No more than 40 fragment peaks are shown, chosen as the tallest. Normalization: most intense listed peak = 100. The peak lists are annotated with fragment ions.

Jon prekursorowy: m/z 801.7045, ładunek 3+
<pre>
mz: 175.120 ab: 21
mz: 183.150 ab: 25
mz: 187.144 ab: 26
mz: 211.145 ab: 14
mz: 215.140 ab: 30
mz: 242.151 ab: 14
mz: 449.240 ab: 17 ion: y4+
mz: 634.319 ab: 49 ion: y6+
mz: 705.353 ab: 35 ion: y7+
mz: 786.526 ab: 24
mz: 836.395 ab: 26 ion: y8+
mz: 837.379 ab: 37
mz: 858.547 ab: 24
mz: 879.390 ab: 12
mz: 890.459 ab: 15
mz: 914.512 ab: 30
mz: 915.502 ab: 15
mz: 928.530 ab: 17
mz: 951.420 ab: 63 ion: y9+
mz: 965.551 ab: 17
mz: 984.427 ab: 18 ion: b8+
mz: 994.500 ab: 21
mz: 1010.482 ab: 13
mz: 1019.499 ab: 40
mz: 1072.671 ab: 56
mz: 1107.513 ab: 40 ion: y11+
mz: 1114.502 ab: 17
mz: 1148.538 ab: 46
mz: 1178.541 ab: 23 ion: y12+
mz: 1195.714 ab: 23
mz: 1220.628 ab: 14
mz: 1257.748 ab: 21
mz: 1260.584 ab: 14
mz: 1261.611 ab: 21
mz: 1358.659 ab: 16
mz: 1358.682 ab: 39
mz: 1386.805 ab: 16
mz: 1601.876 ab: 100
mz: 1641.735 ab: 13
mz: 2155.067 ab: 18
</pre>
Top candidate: FGQDFNQFLQAGVDMAGQSQSK
Certainty: 0.90
Elemental formula: C104H155N29O35S | Calculated monoisotopic mass: 2402.0961 Da | Precursor error: -1.8 ppm | Share of listed intensity explained: 25% | Bonds covered: 8 of 21 | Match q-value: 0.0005 | Source protein: Talin-1 isoform X1 (tln1, A0A8M2B1K5) | Location: 1292-1313 | Species: Danio rerio | Order not fixed by the main ion series: F1-F8, L9-Q10, G12-V13, G17-Q18, S19-K22

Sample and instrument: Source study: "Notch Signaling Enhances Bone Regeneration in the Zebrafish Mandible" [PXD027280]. Taxon: Danio rerio. The enzyme used for digestion was trypsin. Tandem mass spectra were obtained on Q Exactive HF. These are deconvoluted peaks, so an ion of higher charge, the precursor included, can appear at its 1+ m/z.